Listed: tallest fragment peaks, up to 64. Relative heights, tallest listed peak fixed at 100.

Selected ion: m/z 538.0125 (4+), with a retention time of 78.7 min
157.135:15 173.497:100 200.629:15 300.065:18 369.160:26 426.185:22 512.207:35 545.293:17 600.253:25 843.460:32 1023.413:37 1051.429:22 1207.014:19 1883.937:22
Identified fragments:
600.25	y4
369.16	y5 2+ +H
426.19	y7 2+ +GG
1023.41	y9 +GD
512.21	y9 2+
545.29	b4
843.46	b7 +LNA
First choice: IFFHLNAVALGDGGHYTC(cm)R
P(correct): 0.90
Mods: carboxymethylation on C18; Molecular formula: C97H141N27O27S; Monoisotopic mass: 2148.0211 Da; Share of listed intensity explained: 48%; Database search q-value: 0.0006

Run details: Digestion enzyme: trypsin. Note that the instrument was Orbitrap Fusion.